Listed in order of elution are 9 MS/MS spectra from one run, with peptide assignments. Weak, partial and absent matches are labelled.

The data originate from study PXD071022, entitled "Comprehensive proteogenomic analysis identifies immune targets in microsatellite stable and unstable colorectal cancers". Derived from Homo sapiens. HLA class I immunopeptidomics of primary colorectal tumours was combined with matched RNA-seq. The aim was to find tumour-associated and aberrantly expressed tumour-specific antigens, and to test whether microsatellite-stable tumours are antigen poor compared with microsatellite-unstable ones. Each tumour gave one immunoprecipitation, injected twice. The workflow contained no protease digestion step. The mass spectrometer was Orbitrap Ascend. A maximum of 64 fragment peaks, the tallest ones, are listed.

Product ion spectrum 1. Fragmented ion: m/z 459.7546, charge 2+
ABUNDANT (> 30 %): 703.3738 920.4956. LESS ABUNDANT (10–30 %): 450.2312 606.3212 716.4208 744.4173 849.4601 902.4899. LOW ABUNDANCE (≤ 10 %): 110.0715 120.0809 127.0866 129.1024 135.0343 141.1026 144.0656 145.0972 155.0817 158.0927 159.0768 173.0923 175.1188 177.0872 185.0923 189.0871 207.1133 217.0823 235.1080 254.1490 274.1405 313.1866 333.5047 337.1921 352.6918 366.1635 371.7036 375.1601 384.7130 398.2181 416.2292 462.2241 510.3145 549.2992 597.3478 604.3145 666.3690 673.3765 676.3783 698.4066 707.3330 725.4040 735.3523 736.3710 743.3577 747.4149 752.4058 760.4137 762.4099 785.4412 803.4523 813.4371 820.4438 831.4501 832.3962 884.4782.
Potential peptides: not identified
Precursor neutral mass: 917.495 Da

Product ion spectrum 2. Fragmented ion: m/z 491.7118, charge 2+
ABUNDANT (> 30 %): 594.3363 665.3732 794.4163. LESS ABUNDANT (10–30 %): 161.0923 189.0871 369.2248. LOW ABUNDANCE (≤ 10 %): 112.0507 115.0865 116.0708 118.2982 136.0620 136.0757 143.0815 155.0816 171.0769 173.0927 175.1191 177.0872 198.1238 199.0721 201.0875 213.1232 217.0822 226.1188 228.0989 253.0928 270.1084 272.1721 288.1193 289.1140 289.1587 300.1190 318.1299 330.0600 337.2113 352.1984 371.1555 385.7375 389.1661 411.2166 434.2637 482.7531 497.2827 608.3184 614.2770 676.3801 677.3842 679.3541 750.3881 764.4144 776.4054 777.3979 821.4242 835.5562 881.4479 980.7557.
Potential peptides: none found
Precursor neutral mass: 981.409 Da
A peptide near this m/z would explain some peaks: TSEAPQPPR/2 at m/z 491.75, with 175.1191: y1 | 189.0871: b2 | 272.1721: y2 | 318.1299: b3 | 369.2248: y3 | 389.1661: b4 | 497.2827: y4 | 594.3363: y5 | 614.2770: b6 | 665.3732: y6 | 794.4163: y7 | 881.4479: y8

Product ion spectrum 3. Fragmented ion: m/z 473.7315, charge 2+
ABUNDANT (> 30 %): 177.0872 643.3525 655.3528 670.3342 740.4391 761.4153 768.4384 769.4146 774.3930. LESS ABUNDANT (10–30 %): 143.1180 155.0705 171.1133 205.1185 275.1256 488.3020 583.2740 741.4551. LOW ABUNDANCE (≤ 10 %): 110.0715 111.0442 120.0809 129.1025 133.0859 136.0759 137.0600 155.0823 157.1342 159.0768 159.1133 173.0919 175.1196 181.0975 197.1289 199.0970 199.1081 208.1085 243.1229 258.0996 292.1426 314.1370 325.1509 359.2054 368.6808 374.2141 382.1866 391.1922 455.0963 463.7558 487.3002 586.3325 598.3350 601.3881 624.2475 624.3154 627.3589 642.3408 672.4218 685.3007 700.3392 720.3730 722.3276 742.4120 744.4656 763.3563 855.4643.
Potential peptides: unassigned
Precursor neutral mass: 945.448 Da

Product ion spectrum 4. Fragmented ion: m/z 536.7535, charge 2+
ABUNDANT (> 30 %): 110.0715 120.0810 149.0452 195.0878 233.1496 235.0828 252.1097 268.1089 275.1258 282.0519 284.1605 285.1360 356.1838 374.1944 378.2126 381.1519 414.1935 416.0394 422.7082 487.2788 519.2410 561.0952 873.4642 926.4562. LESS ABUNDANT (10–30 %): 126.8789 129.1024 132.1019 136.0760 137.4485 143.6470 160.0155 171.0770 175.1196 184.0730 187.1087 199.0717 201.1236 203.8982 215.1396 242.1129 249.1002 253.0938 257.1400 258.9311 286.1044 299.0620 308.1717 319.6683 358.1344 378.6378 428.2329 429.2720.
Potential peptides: no reliable match
Precursor neutral mass: 1071.492 Da

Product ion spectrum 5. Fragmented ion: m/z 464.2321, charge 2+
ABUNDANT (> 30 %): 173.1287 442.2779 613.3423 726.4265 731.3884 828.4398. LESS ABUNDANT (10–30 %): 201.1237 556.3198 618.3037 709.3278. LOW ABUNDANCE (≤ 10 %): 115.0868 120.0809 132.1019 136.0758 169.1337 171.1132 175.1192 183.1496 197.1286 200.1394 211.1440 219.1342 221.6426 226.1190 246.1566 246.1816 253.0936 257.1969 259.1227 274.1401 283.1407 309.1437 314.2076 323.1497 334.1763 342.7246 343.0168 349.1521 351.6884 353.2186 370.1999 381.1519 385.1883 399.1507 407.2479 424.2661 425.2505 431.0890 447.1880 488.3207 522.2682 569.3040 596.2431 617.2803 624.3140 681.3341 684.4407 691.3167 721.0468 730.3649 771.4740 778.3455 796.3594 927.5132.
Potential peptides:
#1 DHQTGGLSI (confidence 90%)
Precursor error: +4.2 ppm
Bonds covered: 5 of 8
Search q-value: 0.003
Precursor neutral mass: 926.450 Da
Labelled peaks: 132.1019: y1 | 201.1237: y2-H2O | 219.1342: y2 | 253.0936: b2 | 314.2076: y3-H2O | 381.1519: b3 | 596.2431: b6 | 681.3341: a7 | 691.3167: b7-H2O | 709.3278: b7 | 778.3455: b8-H2O | 796.3594: b8
Likely interfering peptide: SLIGNPVAR/2 at m/z 463.78, with 175.1192: y1 | 246.1566: y2 | 442.2779: y4 | 556.3198: y5 | 613.3423: y6 | 726.4265: y7

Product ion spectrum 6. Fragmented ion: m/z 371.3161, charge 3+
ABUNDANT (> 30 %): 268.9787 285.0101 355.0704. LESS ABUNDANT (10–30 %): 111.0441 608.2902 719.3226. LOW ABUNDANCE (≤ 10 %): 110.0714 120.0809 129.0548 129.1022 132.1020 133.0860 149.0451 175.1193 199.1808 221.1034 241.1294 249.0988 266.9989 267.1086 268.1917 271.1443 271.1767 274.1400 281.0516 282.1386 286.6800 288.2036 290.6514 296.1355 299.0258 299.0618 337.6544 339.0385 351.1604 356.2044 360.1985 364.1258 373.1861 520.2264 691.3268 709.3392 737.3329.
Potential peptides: none found
Precursor neutral mass: 1110.926 Da

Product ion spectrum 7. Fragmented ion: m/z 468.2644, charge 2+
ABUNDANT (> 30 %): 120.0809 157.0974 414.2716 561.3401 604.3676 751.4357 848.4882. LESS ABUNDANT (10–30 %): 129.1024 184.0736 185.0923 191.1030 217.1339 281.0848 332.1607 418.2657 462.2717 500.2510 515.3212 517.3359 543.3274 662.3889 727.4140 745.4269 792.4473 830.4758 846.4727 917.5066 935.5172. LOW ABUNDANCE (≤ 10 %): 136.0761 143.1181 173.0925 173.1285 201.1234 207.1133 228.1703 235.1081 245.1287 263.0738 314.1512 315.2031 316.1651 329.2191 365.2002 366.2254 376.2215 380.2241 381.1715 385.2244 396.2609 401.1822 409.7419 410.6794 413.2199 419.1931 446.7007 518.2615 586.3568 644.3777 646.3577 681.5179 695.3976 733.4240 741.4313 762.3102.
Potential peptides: no reliable match
Precursor neutral mass: 934.514 Da

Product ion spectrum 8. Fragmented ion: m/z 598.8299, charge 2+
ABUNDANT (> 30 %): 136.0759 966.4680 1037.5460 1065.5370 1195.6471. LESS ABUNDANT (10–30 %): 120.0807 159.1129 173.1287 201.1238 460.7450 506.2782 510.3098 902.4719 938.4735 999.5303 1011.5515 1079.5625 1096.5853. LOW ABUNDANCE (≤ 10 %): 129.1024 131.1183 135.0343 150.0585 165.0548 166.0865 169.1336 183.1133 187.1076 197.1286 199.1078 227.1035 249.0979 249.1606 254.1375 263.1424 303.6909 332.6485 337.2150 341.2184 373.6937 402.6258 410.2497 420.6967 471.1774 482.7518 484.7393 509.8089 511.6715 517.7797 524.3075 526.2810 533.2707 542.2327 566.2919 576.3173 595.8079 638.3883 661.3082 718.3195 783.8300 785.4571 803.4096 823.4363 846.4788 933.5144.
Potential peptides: unassigned
Precursor neutral mass: 1195.645 Da

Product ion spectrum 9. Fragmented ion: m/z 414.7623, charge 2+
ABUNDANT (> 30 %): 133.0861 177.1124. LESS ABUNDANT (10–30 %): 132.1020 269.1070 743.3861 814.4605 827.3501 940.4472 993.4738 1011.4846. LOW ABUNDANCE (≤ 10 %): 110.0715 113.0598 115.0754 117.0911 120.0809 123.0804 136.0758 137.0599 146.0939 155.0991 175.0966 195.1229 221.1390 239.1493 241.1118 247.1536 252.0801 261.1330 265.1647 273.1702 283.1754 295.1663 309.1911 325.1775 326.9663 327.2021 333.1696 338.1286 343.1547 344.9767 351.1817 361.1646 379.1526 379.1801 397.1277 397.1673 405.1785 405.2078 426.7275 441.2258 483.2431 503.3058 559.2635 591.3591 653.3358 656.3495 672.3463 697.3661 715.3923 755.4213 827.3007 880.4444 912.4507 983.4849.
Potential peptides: unidentified
Precursor neutral mass: 827.510 Da